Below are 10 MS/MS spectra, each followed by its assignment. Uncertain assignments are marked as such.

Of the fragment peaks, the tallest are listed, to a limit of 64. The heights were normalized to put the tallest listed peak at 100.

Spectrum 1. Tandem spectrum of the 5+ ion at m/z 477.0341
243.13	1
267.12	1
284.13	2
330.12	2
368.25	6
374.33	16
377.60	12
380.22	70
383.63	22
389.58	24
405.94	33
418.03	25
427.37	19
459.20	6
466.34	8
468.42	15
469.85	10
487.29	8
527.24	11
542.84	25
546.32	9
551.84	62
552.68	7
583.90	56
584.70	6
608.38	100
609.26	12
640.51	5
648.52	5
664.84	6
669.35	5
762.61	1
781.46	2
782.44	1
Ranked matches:
1. HEFHKWSTIIENNFQEGHK (confidence 90%)
Theoretical neutral mass: 2380.1349 Da
Mass error: -0.3 ppm
Cleavages seen: 6 of 18
Protein's organism: Homo sapiens
Precursor neutral mass: 2380.134 Da
Fragment matches:
y2	284.13
y9+++	368.25
b9+++	389.58
y10+++	405.94
b10+++	427.37
y8++	487.29
b8++	527.24
y9-H2O++	542.84
b13+++	546.32
y9++	551.84
b9++	583.90
y10++	608.38
b10++	640.51
y11++	664.84

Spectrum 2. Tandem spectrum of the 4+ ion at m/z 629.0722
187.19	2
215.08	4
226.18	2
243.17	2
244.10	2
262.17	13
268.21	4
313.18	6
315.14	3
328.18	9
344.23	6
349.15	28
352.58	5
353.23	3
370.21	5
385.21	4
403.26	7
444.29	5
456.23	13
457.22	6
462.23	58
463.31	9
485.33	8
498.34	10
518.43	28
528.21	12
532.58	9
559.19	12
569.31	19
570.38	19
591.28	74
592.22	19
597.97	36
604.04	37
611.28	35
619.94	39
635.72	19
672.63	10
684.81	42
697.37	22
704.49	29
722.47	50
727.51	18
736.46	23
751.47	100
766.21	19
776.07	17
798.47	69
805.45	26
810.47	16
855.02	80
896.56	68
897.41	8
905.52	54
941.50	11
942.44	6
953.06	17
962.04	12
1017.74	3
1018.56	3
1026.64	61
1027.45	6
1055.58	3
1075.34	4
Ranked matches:
1. AQNAIAGEGM(ox)GISHELITLEISSR (confidence 90%)
Theoretical neutral mass: 2512.2592 Da
Mass error: +0.2 ppm
Cleavages seen: 10 of 23
Protein's organism: Homo sapiens
Precursor neutral mass: 2512.260 Da
Fragment matches:
y2	262.17
y3	349.15
b4	385.21
y7++	403.26
y4-H2O	444.29
y4	462.23
y4 isotope	463.31
b5	498.34
b6	569.31
y5	591.28
y5 isotope	592.22
y19+++	672.63
b16++	798.47
y7	805.45
b17++	855.02
b18-H2O++	896.56
b18++	905.52
b10-H2O	941.50
b19-H2O++	953.06
b19++	962.04
b20++	1026.64

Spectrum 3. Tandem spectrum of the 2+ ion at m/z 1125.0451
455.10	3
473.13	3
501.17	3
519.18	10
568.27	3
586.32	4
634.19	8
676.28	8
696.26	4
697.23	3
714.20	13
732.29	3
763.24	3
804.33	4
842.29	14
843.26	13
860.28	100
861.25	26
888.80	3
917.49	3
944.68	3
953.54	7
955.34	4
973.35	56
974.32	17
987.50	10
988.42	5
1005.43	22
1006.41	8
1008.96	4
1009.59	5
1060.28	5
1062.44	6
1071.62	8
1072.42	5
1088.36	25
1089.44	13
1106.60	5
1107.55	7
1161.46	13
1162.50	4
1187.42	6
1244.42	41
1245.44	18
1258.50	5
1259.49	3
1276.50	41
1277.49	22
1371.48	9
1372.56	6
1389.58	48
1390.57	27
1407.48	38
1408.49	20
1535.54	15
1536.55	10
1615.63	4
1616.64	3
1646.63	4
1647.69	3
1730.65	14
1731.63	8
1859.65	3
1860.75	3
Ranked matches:
1. ITEELQKYGVDIPEDENEK (confidence 99%)
Theoretical neutral mass: 2248.0747 Da
Mass error: +0.4 ppm
Cleavages seen: 14 of 18
Protein's organism: Homo sapiens
Precursor neutral mass: 2248.076 Da
Fragment matches:
b4-H2O	455.10
b4	473.13
y4-H2O	501.17
y4	519.18
b5-H2O	568.27
b5	586.32
y5	634.19
b6-H2O	696.26
b6	714.20
y6	763.24
b7	842.29
y7	860.28
y7 isotope	861.25
y15++	888.80
y16++	953.54
y8-H2O	955.34
y8	973.35
y8 isotope	974.32
b17++ or b8-H2O	987.50
b8	1005.43
b8 isotope	1006.41
y17-H2O++	1008.96
b9	1062.44
y9	1088.36
y9 isotope	1089.44
b10	1161.46
b10 isotope	1162.50
y10	1187.42
y11	1244.42
y11 isotope	1245.44
b11-H2O	1258.50
b11	1276.50
b11 isotope	1277.49
b12-H2O	1371.48
b12	1389.58
b12 isotope	1390.57
y12	1407.48
y12 isotope	1408.49
y13	1535.54
y13 isotope	1536.55
b14	1615.63
b14 isotope	1616.64
y14-NH3	1646.63
y14-NH3 isotope	1647.69
b15	1730.65
b15 isotope	1731.63
b16	1859.65
b16 isotope	1860.75

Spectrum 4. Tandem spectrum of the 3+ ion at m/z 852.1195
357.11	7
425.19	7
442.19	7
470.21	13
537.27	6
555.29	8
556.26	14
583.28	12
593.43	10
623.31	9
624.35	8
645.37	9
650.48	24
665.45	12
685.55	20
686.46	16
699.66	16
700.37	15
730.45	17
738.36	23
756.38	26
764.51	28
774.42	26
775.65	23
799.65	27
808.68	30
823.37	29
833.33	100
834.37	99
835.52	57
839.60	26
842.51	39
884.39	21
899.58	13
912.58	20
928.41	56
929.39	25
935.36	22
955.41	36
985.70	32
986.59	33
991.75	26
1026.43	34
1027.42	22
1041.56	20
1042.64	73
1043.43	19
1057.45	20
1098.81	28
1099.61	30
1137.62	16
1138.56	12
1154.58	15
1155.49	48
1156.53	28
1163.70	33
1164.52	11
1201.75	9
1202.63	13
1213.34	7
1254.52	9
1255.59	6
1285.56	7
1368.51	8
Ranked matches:
1. EVASKPSEASLLEGDPPFKSQIPK (confidence 90%)
Theoretical neutral mass: 2553.3326 Da
Mass error: +1.6 ppm
Cleavages seen: 7 of 23
Protein's organism: Homo sapiens
Precursor neutral mass: 2553.337 Da
Fragment matches:
y3	357.11
y5-NH3	555.29
y6	700.37
b9	899.58
y17++ or b18++	928.41
b10	986.59
y9	1041.56
b11 or b21++	1099.61
y22++	1163.70
y23++	1213.34

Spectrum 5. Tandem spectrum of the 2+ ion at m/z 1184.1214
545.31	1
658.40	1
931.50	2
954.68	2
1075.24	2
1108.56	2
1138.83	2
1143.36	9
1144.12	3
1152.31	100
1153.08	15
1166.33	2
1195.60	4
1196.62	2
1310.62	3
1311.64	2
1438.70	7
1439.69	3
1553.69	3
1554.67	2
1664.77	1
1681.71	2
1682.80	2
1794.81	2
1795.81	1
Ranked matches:
1. AM(ox)LQLLQDKDTYSWLLKER (confidence 90%)
Theoretical neutral mass: 2366.2304 Da
Mass error: -0.9 ppm
Cleavages seen: 7 of 18
Protein's organism: Homo sapiens
Precursor neutral mass: 2366.228 Da
Fragment matches:
y5	658.40
y7	931.50
y17++	1075.24
y9	1195.60
y9 isotope	1196.62
y10	1310.62
y10 isotope	1311.64
y11	1438.70
y11 isotope	1439.69
y12	1553.69
y12 isotope	1554.67
y13-NH3	1664.77

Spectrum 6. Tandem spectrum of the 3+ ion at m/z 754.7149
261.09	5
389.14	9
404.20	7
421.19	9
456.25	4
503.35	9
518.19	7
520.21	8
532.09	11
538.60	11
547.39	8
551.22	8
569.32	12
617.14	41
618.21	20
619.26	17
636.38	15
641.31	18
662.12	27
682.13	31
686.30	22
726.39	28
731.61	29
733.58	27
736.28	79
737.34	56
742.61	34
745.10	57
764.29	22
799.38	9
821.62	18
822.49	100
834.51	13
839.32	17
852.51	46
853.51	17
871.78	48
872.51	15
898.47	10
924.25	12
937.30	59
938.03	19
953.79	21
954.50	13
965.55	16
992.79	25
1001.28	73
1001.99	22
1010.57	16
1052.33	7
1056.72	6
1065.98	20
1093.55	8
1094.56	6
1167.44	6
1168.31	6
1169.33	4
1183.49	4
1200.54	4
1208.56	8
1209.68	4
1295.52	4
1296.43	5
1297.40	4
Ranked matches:
1. FPKFVSKEMENMYIEELK (confidence 85%)
Theoretical neutral mass: 2261.1112 Da
Mass error: +5.1 ppm
Cleavages seen: 6 of 17
Protein's organism: Homo sapiens
Precursor neutral mass: 2261.123 Da
Fragment matches:
y3	389.14
b4-NH3	503.35
y4	518.19
b4	520.21
y10-H2O++	641.31
y13++	822.49
b7	834.51
y14++	871.78
b15++	937.30
b16++	1001.99

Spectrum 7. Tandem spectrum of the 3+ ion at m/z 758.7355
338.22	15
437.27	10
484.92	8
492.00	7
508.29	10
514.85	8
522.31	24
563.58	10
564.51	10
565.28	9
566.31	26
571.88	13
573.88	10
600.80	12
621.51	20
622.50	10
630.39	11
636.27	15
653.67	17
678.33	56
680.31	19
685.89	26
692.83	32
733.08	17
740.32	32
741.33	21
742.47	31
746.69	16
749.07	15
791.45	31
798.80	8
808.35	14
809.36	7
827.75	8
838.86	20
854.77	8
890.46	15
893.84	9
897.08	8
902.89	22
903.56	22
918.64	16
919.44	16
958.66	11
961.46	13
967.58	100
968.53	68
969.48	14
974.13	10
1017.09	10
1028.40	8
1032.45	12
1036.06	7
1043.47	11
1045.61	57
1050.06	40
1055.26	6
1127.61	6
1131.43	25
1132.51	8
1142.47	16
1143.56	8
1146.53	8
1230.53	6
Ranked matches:
1. KSDASSLMPPLRISLIQDM(ox)R (confidence 90%)
Theoretical neutral mass: 2273.1872 Da
Mass error: -1.1 ppm
Cleavages seen: 5 of 19
Protein's organism: Homo sapiens
Precursor neutral mass: 2273.185 Da
Fragment matches:
y3	437.27
b11++	564.51
y5	678.33
b14++	742.47
y6	791.45
b15++	798.80
y15++	893.84
b17++	919.44
b11	1127.61

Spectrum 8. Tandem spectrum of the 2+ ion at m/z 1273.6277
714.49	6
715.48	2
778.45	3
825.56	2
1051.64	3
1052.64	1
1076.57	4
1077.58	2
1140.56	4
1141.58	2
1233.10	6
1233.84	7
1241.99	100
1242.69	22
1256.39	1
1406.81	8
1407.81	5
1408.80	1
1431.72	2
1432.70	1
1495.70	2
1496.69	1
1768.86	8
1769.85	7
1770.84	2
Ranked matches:
1. RVFIM(ox)DSC(cam)DELIPEYLNFIR (confidence 60%)
Precursor neutral mass: 2545.241 Da
Fragment matches:
b6	778.45
y6	825.56
y8	1051.64
y8 isotope	1052.64
b9	1140.56
b9 isotope	1141.58
y11	1406.81
y11 isotope	1407.81
b12	1495.70
b12 isotope	1496.69
y14	1768.86
y14 isotope	1769.85

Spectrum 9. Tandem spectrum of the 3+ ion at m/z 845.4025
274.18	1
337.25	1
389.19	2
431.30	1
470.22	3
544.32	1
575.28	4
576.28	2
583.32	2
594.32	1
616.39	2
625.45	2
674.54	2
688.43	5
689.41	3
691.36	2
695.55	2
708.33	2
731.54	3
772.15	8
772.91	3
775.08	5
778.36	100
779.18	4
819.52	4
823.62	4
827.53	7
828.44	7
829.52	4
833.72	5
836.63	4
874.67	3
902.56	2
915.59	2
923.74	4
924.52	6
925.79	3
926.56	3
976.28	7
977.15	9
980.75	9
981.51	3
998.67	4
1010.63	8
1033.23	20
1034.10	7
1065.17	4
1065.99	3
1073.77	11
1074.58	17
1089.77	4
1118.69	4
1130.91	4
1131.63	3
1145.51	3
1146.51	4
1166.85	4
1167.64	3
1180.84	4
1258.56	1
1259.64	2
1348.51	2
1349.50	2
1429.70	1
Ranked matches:
1. NC(cam)ATFNPTDDLVLNDGVLWDVR (confidence 90%)
Theoretical neutral mass: 2533.1907 Da
Mass error: -2.0 ppm
Cleavages seen: 7 of 21
Protein's organism: Homo sapiens
Precursor neutral mass: 2533.186 Da
Fragment matches:
y4	575.28
y5	688.43
y5 isotope	689.41
b6	708.33
b13++	731.54
y7-NH3	827.53
b16++	874.67
b18++	980.75
b19++ or y9	1073.77
b21++	1180.84
b12	1348.51
b12 isotope	1349.50

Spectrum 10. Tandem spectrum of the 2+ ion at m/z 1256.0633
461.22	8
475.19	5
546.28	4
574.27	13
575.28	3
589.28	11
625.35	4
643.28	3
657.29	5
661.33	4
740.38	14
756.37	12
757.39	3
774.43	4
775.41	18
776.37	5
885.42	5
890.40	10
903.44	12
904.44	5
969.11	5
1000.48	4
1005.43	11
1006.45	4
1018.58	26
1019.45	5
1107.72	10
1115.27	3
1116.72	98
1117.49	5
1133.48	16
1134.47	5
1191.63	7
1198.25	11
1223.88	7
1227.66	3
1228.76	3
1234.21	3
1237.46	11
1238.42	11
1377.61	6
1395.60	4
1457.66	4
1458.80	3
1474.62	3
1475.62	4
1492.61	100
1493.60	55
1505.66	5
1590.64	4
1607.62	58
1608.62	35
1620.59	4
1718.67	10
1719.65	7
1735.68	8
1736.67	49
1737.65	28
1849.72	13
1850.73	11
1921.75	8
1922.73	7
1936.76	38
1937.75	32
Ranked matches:
1. DYPVVSIEDPFDQDDWGAWQK isolated at M+1 (confidence 90%)
Theoretical neutral mass: 2509.1074 Da
Cleavages seen: 15 of 20
Precursor neutral mass: 2510.112 Da (M+1 peak)
Fragment matches:
y3	461.22
b4	475.19
a5	546.28
b5	574.27
b5 isotope	575.28
y5	589.28
b6-H2O	643.28
b6	661.33
b7-H2O	756.37
b7	774.43
y6	775.41
y6 isotope	776.37
b8-H2O	885.42
y7	890.40
b8	903.44
b8 isotope	904.44
y16++	969.11
b9-H2O	1000.48
y8	1005.43
y8 isotope	1006.45
b9 or y17++	1018.58
y19-H2O++	1107.72
y19++	1116.72
y9	1133.48
y9 isotope	1134.47
y20++	1198.25
y11	1395.60
y12-H2O	1474.62
y12-NH3	1475.62
y12	1492.61
y12 isotope	1493.60
b13	1505.66
y13-NH3	1590.64
y13	1607.62
y13 isotope	1608.62
b14	1620.59
b15-NH3 or y14-H2O	1718.67
b15	1735.68
y14	1736.67
y14 isotope	1737.65
y15	1849.72
y15 isotope	1850.73
b16	1921.75
b16 isotope	1922.73
y16	1936.76
y16 isotope	1937.75

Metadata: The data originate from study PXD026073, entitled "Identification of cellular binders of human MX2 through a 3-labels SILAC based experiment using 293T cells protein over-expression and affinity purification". The sample was taken from Homo sapiens. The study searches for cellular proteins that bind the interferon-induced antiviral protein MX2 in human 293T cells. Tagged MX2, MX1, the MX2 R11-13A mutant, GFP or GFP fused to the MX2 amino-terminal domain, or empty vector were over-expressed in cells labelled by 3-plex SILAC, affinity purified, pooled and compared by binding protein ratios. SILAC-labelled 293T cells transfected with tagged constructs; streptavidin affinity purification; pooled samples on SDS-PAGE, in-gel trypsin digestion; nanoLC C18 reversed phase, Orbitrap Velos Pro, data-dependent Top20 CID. Protease used: trypsin. Source instrument: LTQ Orbitrap Velos. Fragment masses are of low resolution, good to about 0.5 m/z.